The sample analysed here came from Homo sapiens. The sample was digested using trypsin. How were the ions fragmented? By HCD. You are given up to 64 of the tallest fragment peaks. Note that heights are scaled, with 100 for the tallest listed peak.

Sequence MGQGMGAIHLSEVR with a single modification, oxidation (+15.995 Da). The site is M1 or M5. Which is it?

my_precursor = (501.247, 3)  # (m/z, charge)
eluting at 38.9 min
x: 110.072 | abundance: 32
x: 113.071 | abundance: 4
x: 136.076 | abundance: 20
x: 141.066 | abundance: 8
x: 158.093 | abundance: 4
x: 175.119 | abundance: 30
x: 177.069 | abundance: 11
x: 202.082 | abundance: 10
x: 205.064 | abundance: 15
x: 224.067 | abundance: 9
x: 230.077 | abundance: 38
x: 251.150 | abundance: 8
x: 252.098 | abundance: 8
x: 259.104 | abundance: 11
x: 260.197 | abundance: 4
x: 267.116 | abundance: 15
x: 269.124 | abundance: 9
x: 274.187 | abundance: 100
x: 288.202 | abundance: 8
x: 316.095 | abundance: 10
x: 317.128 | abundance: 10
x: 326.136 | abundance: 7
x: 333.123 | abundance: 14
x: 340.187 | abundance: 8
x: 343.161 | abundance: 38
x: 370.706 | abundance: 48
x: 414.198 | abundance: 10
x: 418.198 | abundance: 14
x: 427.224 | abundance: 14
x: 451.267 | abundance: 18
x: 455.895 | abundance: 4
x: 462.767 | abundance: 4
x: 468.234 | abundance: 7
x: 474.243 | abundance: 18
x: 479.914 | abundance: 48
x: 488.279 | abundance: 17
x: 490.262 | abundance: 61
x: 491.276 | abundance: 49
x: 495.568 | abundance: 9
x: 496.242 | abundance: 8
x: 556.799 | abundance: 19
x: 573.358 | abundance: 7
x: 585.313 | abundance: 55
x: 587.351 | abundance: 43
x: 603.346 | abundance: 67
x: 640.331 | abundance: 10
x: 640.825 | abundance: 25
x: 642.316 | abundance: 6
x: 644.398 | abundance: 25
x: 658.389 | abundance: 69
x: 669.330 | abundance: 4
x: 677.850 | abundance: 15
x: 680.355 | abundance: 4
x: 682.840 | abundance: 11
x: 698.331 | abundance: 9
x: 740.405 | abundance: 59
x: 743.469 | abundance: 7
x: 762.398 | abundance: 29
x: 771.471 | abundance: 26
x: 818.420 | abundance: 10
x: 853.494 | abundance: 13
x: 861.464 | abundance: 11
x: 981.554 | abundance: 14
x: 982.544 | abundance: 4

ion(s): b2 at 205.064, y10^2 at 556.799 and y11^2 at 585.313 | fits: M1 | does not fit: M5. The peptide is M(+15.99)GQGMGAIHLSEVR, with the modification on M1.

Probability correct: 99%
Fragment assignments: imm. H = 110.072, b2-CH4SO = 141.066, y1-NH3 = 158.093, y1 = 175.119, a2 = 177.069, b2 = 205.064, int IH = 251.150, b3-CH4SO = 269.124, y2 = 274.187, b3-NH3 = 316.095, int QGM = 317.128, b3 = 333.123, y6^2 = 370.706, int IHLS = 451.267, y8^2 = 462.767, prec-CH4SO^3 = 479.914, y4 = 490.262, y9^2 = 491.276, prec-NH3^3 = 495.568, y10^2 = 556.799, y11^2 = 585.313, y5 = 603.346, y12-H2O^2 = 640.331, y12-NH3^2 = 640.825, y13-NH3^2 = 669.330, y13^2 = 677.850, b8-CH4SO = 698.331, y6 = 740.405, y7 = 853.494, y9 = 981.554